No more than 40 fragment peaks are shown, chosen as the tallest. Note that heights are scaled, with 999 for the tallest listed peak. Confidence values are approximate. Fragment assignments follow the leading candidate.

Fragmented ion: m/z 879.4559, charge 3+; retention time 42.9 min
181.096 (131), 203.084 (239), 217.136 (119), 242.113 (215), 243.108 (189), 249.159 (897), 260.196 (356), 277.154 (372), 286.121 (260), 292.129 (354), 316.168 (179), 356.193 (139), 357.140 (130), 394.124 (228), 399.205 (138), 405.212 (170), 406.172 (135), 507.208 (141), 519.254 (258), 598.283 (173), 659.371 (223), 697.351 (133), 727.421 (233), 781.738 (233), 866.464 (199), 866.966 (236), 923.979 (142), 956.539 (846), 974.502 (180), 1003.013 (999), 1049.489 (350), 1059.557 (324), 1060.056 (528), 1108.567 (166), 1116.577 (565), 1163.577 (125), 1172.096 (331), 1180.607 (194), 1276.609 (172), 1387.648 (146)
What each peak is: 1003.013 [y18++], 249.159 [a2], 956.539 [y9], 1116.577 [y20++], 1060.056 [y19++ iso1], 277.154 [b2], 260.196 [y2], 292.129 [internal-YQ], 1172.096 [y21-NH3++], 1059.557 [y19++], 519.254 [b4], 866.966 [y15++ iso1], 727.421 [y13++], 394.124 [internal-DYD], 659.371 [y6], 866.464 [y15++], 1180.607 [y21++], 243.108 [internal-QN], 974.502 [y17++], 598.283 [internal-PSIGNE], 405.212 [b3], 923.979 [y16++], 356.193 [internal-QNL], 406.172 [internal-YQN]
First choice: IYQNLGTDYDERVLPSIGNEVLK, probability 0.99
Modifications: none; Precursor error: -1.3 ppm; Share of listed intensity explained: 74%; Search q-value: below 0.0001; Neutral mass: 2635.346 Da; Order taken from the database: I1-Y2, Y9-D10, E11-L14, P15-I17, G18-V21, L22-K23

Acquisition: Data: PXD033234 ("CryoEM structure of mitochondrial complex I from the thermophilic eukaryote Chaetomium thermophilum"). In terms of species, the sample is from Thermochaetoides thermophila. Mitochondrial complex I was purified from the thermophilic fungus Chaetomium thermophilum for a cryo-EM structure study. A single proteomic run checks the protein composition of the purified complex. Conditions of this sample: material: purified mitochondrial complex I. Digest: trypsin. Fragmentation by HCD; spectra measured on Orbitrap Fusion Lumos.